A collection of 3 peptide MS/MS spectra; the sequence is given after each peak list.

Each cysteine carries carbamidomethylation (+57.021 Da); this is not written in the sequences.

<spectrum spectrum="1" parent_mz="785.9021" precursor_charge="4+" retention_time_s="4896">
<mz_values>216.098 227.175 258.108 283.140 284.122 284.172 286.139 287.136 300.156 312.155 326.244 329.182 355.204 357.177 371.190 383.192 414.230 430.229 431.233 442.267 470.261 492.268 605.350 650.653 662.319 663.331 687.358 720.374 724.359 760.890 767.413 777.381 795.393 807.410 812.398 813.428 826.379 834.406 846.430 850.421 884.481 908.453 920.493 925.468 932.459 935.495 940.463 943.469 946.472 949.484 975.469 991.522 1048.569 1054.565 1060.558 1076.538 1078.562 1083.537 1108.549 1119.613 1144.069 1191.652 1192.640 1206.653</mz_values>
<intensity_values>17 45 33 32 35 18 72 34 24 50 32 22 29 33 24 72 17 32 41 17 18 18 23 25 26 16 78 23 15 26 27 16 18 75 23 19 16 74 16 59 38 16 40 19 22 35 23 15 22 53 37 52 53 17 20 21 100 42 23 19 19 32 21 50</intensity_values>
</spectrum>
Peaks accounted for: y2 (284.172), y3 (355.204), y4 (492.268), y5 (605.350), y6 (720.374), y7 (807.410), y8 (920.493), y9 (991.522), y10 (1078.562), b4 (414.230), b9 (884.481), b12 (1191.652), b15^2 (760.890), b16^2 (834.406), b19^2 (975.469), b19^3 (650.653), y10-H2O (1060.558), int. ADA (258.108), int. PNA (283.140), int. VAD (286.139), int. TNA (287.136), int. DAL (300.156), int. LTN (329.182), int. VADA (357.177), int. ADAL (371.190)
Best match: KVADALTNAVAHVDDM(ox)PNALSALSDLHAHK, firm

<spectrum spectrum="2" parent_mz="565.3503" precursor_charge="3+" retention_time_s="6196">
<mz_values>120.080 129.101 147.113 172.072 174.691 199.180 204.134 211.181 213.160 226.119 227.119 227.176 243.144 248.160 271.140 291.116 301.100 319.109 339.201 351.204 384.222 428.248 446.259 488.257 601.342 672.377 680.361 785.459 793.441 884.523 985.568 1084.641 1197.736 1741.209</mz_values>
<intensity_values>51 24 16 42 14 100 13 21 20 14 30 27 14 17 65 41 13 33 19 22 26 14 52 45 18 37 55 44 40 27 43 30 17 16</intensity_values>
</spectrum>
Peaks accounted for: y1 (147.113), y2 (204.134), y3 (351.204), y4 (488.257), y5 (601.342), y6 (672.377), y7 (785.459), y8 (884.523), y9 (985.568), y10 (1084.641), y11 (1197.736), b2 (227.176), y1-H2O (129.101), a2 (199.180), int. GN (172.072), int. VL (213.160), int. GNV (271.140), int. LGNV (384.222), imm(F) (120.080)
Best match: LLGNVLVTVLAIHFGK, firm

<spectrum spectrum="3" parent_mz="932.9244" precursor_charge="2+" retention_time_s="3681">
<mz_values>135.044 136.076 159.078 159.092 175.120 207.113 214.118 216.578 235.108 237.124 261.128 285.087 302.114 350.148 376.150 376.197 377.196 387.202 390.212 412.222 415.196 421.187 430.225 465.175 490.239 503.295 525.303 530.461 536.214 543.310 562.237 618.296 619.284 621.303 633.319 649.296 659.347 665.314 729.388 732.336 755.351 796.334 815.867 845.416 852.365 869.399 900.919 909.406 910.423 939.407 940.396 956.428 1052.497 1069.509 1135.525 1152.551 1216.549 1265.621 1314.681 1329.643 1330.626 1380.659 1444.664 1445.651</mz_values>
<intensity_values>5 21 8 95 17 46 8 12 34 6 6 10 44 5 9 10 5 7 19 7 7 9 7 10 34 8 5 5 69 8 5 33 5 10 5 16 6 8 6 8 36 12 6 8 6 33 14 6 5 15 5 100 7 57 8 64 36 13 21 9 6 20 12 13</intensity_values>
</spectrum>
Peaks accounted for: y1 (175.120), y3 (376.197), y4 (490.239), y5 (618.296), y6 (755.351), y7 (869.399), y8 (956.428), y9 (1069.509), y10 (1216.549), y11 (1329.643), y11^2 (665.314), y12 (1444.664), y13^2 (815.867), b2 (235.108), b3 (421.187), b4 (536.214), b5 (649.296), b6 (796.334), b7 (909.406), y7-NH3 (852.365), y8-NH3 (939.407), y9-NH3 (1052.497), y10-CH4SO (1152.551), y11-CH4SO^2 (633.319), y12-CH4SO (1380.659), b6-CH4SO (732.336), b7-CH4SO (845.416), a2 (207.113), a5 (621.303), precursor-CH4SO^2 (900.919), int. IM(ox) (261.128), int. WD (302.114), int. YW (350.148), int. WDI (415.196), int. YWD (465.175), int. WDIM(ox) (562.237), imm(Y) (136.076), imm(W) (159.092)
Best match: AYWDIM(ox)ISNHQNSNR, firm

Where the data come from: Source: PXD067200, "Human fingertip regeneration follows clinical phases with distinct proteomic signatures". This sample is of Homo sapiens origin. Digested with trypsin. The mass spectrometer used for acquisition was Q Exactive HF.